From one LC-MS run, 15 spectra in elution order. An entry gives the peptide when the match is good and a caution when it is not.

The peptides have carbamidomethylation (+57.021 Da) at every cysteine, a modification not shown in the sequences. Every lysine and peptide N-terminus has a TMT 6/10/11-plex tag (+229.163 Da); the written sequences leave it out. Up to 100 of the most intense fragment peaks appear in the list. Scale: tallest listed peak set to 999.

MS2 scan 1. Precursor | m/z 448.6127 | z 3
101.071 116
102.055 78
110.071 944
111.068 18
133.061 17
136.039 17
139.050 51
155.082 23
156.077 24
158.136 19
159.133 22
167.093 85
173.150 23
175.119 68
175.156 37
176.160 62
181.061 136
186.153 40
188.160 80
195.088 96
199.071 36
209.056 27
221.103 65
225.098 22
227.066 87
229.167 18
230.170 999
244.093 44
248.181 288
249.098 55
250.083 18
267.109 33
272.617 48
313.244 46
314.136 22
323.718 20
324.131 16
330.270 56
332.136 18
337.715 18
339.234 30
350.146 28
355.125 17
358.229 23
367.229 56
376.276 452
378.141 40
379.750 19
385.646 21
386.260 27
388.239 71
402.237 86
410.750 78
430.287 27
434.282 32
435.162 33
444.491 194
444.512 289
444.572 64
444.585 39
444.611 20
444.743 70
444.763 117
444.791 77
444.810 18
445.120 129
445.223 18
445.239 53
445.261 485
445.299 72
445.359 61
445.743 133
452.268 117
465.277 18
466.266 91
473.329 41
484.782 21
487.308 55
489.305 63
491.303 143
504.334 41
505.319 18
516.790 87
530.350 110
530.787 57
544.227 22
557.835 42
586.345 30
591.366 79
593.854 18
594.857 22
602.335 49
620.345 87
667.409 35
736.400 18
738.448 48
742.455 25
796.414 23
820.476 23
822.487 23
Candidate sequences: no confident match

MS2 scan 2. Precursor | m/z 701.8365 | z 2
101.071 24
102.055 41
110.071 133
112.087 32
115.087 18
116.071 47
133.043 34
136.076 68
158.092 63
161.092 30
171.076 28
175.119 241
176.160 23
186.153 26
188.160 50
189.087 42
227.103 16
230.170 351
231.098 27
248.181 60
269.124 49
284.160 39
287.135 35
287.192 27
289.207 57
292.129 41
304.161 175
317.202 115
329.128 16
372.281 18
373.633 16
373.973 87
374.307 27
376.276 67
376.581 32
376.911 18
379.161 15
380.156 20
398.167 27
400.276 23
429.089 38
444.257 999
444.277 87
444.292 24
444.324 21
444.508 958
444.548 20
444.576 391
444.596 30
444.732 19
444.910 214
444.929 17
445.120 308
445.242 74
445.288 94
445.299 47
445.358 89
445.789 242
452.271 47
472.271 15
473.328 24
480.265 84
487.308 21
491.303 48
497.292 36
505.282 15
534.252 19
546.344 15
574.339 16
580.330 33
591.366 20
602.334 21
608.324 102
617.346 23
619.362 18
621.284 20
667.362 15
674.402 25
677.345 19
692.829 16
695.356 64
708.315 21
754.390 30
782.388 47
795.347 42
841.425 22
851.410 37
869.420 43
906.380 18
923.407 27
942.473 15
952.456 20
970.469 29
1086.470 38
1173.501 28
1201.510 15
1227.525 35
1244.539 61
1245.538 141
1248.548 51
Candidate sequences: {"SYSSSSSSPER": "very low, 30%"}
Peaks accounted for: 102.055 -> immonium E, 112.087 -> immonium R-NH3, 136.076 -> immonium Y, 158.092 -> y1-NH3, 175.119 -> y1, 230.170 -> intact tag, 287.135 -> y2-NH3, 289.207 -> a1, 304.161 -> y2, 317.202 -> b1, 452.271 -> a2, 480.265 -> b2, 692.829 -> prec-H2O 2+, 906.380 -> y9-NH3, 923.407 -> y9, 1086.470 -> y10

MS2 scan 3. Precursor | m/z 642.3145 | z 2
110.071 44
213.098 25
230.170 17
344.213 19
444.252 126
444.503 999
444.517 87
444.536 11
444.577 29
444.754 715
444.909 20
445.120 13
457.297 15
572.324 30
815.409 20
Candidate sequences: unknown

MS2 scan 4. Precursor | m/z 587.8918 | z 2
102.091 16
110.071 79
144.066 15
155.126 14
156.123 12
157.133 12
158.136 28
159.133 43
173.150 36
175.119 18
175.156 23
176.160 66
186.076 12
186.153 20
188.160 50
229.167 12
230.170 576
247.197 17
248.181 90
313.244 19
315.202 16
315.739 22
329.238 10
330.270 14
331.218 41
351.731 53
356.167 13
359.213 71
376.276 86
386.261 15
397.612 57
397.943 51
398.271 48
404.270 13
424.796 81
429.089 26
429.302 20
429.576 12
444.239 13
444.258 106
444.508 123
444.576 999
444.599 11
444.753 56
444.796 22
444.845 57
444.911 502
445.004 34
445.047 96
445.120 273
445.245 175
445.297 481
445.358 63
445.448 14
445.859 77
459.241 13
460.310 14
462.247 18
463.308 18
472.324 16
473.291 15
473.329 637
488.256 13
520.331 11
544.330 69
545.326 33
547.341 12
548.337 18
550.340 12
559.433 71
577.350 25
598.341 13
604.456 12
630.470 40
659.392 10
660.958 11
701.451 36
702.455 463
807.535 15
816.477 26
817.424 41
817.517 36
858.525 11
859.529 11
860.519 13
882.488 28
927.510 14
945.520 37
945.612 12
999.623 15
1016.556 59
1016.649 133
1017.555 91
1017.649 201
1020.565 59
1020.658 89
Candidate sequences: no reliable match

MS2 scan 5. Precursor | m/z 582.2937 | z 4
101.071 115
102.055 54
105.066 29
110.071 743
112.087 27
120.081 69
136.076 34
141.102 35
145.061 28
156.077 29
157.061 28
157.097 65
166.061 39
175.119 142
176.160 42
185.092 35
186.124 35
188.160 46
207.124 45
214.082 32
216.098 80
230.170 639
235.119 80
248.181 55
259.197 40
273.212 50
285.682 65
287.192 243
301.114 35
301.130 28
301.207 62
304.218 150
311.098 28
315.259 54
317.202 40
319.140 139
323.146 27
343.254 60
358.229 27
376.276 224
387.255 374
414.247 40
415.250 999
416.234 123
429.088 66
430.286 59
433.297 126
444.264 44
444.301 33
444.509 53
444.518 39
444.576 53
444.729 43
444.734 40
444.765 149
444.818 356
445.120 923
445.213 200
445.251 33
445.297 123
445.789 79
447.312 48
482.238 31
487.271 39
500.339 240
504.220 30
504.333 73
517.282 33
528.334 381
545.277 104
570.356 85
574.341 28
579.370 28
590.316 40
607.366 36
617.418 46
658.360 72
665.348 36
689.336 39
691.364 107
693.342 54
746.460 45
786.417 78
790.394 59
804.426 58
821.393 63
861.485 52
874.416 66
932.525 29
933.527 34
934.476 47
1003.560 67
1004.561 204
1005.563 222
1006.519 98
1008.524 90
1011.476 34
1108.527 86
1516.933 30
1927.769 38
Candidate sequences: no peptide assigned

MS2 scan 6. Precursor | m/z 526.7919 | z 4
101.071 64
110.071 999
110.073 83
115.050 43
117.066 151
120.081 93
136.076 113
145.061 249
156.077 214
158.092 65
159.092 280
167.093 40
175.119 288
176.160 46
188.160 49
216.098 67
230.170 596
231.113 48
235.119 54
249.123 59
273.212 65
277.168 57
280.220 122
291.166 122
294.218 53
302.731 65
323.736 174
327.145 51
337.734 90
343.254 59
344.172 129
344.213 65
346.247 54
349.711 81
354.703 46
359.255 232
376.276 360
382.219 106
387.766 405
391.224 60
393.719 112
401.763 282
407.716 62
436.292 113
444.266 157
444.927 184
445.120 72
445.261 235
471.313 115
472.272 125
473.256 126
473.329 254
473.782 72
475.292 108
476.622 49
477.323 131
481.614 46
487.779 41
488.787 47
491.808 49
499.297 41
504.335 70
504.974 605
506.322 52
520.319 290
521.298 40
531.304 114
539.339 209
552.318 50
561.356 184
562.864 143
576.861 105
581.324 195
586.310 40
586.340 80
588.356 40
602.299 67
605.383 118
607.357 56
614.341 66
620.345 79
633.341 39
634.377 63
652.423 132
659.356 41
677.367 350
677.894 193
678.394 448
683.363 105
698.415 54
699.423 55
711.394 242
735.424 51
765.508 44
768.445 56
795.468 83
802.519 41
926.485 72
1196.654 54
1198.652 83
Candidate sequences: unidentified

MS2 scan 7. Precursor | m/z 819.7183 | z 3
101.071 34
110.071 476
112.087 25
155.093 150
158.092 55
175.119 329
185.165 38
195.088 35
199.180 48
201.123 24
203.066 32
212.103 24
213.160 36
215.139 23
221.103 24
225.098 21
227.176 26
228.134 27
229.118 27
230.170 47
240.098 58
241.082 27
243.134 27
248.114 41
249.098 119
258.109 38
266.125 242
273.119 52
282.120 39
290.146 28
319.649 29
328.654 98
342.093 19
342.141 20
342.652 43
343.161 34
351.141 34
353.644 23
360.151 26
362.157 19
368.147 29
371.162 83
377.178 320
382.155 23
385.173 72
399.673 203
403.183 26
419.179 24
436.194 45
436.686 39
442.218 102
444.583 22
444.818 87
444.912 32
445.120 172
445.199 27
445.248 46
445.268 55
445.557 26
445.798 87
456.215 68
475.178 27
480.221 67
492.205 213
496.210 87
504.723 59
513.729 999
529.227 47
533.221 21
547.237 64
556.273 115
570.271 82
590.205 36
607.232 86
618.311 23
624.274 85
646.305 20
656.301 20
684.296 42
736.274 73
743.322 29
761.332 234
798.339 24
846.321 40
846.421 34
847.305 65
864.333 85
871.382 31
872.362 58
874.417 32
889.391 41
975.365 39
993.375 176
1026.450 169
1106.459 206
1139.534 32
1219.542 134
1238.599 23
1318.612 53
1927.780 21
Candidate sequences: unknown

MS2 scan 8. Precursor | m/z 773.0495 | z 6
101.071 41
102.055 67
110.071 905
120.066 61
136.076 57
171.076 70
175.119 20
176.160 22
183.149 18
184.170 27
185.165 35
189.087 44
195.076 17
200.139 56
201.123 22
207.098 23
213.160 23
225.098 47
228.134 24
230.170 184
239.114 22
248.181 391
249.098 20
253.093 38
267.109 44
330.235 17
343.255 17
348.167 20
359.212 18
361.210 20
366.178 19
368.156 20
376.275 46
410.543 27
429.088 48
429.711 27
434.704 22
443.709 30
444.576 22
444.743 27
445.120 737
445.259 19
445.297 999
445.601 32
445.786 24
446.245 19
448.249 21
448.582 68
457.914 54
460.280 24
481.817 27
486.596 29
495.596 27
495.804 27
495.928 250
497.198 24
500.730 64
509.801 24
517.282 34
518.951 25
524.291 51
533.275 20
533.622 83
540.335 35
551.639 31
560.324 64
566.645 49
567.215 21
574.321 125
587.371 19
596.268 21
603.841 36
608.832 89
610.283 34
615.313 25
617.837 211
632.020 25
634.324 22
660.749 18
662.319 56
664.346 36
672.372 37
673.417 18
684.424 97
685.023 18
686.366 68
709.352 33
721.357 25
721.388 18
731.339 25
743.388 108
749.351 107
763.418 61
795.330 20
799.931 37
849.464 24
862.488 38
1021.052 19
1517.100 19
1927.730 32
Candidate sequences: unknown

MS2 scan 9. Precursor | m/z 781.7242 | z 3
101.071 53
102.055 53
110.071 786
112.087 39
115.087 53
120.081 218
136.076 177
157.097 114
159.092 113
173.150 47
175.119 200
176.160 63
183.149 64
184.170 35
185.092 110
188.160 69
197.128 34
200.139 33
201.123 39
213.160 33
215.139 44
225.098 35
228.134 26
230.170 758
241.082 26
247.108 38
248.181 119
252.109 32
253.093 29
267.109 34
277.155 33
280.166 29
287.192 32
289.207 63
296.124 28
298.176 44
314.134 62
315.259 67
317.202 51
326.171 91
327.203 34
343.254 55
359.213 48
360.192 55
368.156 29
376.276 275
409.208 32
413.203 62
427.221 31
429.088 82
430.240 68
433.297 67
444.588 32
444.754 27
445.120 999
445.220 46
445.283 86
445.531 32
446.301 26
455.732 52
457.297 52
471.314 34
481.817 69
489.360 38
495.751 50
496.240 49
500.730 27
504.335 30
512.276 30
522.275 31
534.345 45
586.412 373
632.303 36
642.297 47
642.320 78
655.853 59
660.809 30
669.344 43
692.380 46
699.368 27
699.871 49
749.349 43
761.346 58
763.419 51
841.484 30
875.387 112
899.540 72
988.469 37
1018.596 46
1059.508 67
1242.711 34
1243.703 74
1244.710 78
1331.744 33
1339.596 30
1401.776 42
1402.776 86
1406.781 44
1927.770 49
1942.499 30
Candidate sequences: {"GQCGENLAWASYDQTGK": "moderate, 70%"}
Peaks accounted for: 101.071 -> immonium Q, 102.055 -> immonium E, 136.076 -> immonium Y, 159.092 -> immonium W, 230.170 -> intact tag, 287.192 -> b1, 376.276 -> y1, 433.297 -> y2, 534.345 -> y3, 632.303 -> b4, 669.344 -> y10-H2O 2+, 761.346 -> b5, 875.387 -> b6, 988.469 -> b7, 1059.508 -> b8

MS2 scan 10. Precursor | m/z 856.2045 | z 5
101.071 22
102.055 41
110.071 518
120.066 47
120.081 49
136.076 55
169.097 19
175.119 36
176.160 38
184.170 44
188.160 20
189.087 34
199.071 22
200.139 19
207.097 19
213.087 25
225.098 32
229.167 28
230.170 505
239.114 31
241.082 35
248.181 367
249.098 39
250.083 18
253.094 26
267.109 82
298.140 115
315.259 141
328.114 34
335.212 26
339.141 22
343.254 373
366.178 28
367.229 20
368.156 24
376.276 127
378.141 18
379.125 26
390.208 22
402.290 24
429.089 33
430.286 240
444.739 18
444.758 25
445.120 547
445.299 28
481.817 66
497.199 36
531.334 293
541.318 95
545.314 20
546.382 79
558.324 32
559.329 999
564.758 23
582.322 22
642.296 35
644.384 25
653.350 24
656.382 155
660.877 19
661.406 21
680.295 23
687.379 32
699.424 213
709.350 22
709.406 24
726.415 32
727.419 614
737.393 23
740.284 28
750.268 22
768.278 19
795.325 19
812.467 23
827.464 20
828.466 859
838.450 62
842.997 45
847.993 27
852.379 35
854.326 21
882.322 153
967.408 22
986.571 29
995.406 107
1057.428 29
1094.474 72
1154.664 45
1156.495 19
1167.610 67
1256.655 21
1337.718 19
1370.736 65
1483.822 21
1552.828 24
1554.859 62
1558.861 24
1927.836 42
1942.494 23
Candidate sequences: unidentified

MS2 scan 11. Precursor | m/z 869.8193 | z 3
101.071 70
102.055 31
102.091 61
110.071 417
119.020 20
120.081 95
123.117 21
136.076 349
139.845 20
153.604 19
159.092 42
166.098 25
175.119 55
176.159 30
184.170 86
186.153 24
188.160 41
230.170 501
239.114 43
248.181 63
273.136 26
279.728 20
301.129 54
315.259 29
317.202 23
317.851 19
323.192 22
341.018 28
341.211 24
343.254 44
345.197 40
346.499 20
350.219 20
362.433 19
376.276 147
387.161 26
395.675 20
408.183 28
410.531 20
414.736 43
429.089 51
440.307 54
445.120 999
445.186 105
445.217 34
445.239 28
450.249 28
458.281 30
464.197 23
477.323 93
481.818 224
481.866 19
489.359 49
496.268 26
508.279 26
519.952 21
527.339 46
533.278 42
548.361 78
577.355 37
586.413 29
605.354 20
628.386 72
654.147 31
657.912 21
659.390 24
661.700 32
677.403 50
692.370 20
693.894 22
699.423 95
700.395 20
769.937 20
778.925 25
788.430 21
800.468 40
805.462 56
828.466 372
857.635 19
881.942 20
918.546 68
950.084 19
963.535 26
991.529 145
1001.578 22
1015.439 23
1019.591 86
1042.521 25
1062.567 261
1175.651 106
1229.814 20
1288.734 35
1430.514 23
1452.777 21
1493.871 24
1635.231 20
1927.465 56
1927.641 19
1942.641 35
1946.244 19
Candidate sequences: none found

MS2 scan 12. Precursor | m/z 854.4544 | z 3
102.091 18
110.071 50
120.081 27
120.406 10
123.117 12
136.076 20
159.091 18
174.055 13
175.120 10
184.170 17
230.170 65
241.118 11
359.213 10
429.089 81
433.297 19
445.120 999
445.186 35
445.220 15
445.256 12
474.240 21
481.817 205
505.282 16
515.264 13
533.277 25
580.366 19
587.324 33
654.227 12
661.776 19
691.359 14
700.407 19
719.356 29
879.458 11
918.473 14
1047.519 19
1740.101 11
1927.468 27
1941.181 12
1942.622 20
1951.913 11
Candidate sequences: none found

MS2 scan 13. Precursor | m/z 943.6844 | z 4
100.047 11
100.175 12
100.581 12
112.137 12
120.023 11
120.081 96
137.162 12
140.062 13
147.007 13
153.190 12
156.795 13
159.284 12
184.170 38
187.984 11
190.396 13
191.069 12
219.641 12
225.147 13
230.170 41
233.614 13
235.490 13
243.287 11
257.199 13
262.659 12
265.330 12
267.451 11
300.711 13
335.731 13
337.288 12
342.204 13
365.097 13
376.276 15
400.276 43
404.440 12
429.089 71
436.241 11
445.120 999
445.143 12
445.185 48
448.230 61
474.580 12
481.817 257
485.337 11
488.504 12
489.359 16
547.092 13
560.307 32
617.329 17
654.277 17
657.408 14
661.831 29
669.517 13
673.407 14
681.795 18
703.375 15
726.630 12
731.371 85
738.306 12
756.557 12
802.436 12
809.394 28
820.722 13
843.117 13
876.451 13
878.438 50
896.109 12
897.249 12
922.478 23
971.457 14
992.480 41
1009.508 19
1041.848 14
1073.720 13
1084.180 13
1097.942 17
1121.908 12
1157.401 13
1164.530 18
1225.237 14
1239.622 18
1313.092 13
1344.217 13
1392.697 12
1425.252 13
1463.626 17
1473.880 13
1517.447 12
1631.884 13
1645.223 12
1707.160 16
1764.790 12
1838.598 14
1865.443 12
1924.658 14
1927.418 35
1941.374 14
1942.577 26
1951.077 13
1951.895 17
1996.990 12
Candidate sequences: {"GLCGNFNGDTTDDFTTSMGIAEGTASLFVDSWR": "high, 90%"}
Formula: C159[13C]4H244N41[15N]O57S2
Calculated monoisotopic mass: 3770.7031 Da
Mass error: +1.4 ppm
Order taken from the database: G1-L2, G8-D9, T10-A25, F28-D30, S31-R33
Peaks accounted for: 120.081 -> immonium F, 230.170 -> intact tag, 400.276 -> b2, 448.230 -> y3, 560.307 -> b3, 617.329 -> b4, 703.375 -> a5, 731.371 -> b5, 809.394 -> y6, 878.438 -> b6, 922.478 -> y7, 992.480 -> b7, 1009.508 -> y8, 1164.530 -> b9

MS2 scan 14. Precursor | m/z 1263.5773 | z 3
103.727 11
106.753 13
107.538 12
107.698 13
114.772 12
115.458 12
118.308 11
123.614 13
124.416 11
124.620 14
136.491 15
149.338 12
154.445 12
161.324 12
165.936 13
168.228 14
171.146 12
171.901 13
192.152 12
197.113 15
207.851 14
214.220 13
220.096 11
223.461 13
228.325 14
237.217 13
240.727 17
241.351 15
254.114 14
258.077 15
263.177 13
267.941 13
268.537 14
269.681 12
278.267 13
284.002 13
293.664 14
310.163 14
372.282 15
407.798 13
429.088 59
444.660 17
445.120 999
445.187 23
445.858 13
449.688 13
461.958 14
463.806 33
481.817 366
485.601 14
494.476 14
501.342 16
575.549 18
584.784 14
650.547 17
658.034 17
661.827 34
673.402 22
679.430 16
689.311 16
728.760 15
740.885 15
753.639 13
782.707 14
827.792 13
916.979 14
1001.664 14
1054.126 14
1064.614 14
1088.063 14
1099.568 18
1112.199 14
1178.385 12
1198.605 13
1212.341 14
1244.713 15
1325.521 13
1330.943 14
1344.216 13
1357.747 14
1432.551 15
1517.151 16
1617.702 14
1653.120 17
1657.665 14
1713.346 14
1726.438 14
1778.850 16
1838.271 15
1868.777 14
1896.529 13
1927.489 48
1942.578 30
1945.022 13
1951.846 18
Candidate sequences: not identified

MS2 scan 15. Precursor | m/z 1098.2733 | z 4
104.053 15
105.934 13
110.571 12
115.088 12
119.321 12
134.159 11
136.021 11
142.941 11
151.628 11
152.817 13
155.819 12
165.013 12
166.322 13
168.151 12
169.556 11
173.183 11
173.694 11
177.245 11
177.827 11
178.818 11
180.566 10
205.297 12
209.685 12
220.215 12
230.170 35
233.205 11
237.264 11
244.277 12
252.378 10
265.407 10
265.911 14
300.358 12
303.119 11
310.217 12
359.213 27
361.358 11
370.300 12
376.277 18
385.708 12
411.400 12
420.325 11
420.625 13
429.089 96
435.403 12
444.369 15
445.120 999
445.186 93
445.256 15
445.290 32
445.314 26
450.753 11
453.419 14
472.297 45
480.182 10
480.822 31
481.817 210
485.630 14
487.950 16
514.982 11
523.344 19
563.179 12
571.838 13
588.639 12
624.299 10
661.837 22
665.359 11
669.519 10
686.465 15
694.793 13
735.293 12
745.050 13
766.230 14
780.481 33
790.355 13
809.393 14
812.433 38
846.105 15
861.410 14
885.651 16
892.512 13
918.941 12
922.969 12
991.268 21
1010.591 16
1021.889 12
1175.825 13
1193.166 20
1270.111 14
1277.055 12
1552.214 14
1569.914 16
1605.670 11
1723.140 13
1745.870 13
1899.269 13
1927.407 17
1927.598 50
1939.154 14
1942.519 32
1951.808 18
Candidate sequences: unidentified

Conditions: The analysed material came from Homo sapiens. The study sought seminal plasma proteome signatures of infertile men grouped by semen parameters (normozoospermic, asthenozoospermic, oligozoospermic, azoospermic; 4 each). It used TMT 10-plex quantification in two multiplex pools, each with 8 patient samples plus a pooled internal control, and analysed stable-protein pairs. The single deposited run is one multiplexed pool mixing several patient groups. Sample details: material: seminal plasma. Digestion enzyme: trypsin. Acquisition: HCD on LTQ Orbitrap Velos.